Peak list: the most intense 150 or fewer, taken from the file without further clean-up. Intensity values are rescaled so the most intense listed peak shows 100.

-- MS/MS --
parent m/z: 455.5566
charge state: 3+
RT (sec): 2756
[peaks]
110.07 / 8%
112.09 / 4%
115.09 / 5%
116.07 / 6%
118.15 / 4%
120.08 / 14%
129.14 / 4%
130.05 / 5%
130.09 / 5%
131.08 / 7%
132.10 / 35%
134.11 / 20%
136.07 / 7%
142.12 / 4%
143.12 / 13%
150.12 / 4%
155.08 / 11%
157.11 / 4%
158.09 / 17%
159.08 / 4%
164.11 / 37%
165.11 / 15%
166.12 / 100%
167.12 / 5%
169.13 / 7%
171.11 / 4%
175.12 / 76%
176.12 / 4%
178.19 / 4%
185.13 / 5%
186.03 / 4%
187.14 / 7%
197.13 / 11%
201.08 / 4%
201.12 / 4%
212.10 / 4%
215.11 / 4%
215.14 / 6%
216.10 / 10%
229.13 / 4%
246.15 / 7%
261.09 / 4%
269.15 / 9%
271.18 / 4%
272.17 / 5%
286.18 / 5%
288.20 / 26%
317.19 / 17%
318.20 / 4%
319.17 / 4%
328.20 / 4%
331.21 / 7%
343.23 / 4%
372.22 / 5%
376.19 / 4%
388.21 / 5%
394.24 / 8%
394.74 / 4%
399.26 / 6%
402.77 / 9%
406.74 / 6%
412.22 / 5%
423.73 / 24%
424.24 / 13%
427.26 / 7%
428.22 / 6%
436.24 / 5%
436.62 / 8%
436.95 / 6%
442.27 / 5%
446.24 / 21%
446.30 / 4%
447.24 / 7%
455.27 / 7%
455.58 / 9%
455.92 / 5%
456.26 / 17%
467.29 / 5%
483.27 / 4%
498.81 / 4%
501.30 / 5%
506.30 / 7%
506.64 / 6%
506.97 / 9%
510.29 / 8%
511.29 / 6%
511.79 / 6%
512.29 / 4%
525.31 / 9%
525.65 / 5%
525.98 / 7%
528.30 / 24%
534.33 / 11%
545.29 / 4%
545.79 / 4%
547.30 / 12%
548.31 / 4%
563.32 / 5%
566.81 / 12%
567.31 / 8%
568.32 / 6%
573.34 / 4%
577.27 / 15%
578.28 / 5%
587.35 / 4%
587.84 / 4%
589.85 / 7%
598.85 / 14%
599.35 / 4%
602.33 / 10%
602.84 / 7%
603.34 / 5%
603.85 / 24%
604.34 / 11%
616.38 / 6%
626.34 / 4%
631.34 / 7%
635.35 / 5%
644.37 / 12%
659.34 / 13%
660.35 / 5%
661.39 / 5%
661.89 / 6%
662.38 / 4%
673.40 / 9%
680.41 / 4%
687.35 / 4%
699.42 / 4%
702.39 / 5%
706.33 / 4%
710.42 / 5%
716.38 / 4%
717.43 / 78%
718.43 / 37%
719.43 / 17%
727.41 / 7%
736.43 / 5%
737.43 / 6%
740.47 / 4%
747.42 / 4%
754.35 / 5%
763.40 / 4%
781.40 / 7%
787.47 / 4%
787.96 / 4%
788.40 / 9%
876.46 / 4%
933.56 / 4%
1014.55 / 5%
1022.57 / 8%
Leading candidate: EK(me2)LEMEMEAAR, 90%
Modified residues: dimethylation on K2; Calculated mass: 1363.6476 Da; Source protein: Non-POU domain-containing octamer-binding protein (Nono, Q99K48); Taxon: Mus musculus; Observed mass: 1363.648 Da; Stretches of unproven order: E1-K2
Peak identities: 112.09 is immonium R-NH3, 157.11 is y1-H2O, 158.09 is y1-NH3, 175.12 is y1, 176.12 is y1 13C, 229.13 is y2-NH3, 246.15 is y2, 269.15 is b2-NH3, 286.18 is b2, 317.19 is y3, 318.20 is y3 13C, 399.26 is b3, 428.22 is y4-H2O, 446.24 is y4, 447.24 is y4 13C, 510.29 is b4-H2O, 528.30 is b4, 577.27 is y5, 578.28 is y5 13C, 659.34 is b5, 706.33 is y6, 788.40 is b6

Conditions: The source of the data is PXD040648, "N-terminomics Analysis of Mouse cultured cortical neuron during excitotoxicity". The sample was sourced from Mus musculus. The sample: strain: C57BL/6; material: primary cortical neurons (embryonic, 7 days in vitro); medium: neurobasal medium with B27; extract: N-terminal peptide enrichment (TAILS); fraction: fraction 2. Digest: trypsin. Which instrument and fragmentation? LTQ Orbitrap and HCD.